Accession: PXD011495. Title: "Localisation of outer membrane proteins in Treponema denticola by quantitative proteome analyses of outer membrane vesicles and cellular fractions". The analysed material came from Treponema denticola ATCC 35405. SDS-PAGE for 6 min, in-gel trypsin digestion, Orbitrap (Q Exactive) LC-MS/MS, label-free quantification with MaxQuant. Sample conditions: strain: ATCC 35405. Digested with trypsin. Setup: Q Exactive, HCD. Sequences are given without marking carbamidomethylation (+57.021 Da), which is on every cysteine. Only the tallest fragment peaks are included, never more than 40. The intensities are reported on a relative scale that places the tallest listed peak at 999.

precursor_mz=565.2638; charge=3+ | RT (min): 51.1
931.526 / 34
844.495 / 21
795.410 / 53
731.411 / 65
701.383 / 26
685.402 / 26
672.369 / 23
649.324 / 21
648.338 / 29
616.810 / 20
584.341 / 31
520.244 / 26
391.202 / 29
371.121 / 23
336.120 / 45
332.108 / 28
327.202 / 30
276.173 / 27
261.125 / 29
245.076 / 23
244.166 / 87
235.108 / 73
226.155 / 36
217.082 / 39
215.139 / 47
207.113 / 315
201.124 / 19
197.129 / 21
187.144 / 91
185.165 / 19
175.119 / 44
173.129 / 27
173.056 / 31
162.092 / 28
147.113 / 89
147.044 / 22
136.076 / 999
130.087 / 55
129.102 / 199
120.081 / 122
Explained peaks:
m/z 147.113: y1 +K
m/z 244.166: y2 +P
m/z 391.202: y3 +M(ox)
m/z 520.244: y4 +E
m/z 648.338: y5 +K
m/z 795.410: y6 +F
m/z 235.108: b2 +YA
m/z 129.102: y1-18
m/z 130.087: y1-17
m/z 226.155: y2-18
m/z 327.202: y3-64
m/z 584.341: y5-64
m/z 731.411: y6-64
m/z 844.495: y7-64
m/z 931.526: y8-64
m/z 207.113: a2
m/z 173.056: int. GD
m/z 173.129: int. SI-28
m/z 201.124: int. SI
m/z 217.082: int. ES
m/z 245.076: int. DE
m/z 276.173: int. FK
m/z 332.108: int. DES
m/z 336.120: int. YGD
m/z 120.081: F immonium
m/z 136.076: Y immonium
Candidate: YAYGDESIFKEM(ox)PK (0.99)
Formula: C77H112N16O25S
Monoisotopic mass: 1692.7705 Da
Error: -0.6 ppm
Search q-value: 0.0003
Taxon: Treponema denticola
Neutral mass: 1692.770 Da